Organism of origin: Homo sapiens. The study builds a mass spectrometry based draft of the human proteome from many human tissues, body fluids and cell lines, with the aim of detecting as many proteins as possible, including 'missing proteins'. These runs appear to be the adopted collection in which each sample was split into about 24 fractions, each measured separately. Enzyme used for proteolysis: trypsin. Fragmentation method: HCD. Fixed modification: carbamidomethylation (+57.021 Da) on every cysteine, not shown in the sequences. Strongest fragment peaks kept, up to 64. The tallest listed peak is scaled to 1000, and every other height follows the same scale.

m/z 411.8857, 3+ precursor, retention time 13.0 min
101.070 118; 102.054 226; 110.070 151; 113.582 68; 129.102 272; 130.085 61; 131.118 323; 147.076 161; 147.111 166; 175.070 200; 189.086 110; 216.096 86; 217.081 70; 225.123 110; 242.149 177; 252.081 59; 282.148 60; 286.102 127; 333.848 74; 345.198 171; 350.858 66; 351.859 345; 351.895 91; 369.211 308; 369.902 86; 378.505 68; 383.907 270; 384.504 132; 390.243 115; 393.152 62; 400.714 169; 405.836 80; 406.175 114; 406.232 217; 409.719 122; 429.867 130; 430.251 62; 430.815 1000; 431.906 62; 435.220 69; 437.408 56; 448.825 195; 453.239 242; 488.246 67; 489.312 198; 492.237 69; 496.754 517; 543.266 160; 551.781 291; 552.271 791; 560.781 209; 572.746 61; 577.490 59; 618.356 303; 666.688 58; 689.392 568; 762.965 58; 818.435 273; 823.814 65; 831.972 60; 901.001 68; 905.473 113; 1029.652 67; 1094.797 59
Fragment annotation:
147.111	y1 +K
390.243	y3 +RS
489.312	y4 +V
618.356	y5 +E
689.392	y6 +A
345.198	y6++
818.435	y7 +E
409.719	y7++
905.473	y8 +S
453.239	y8++
496.754	y9++ +S
560.781	y10++ +Q
242.149	b2 +LQ
129.102	y1-H2O
130.085	y1-NH3
400.714	y7-H2O++
488.246	y9-NH3++
551.781	y10-H2O++
552.271	y10-NH3++
225.123	b2-NH3
492.237	b9-NH3++
147.076	internal SS-CO
175.070	internal SS
189.086	internal SE-CO
216.096	internal QS
217.081	internal SE
101.070	immonium Q
102.054	immonium E
Peptide: LQSSEAEVRSK (near certain, 99%)
Formula: C50H88N16O20
Error: -0.7 ppm
Intensity explained: 54%
From protein: Ribosome-binding protein 1 (RRBP1, Q9P2E9)
Residues: 922-932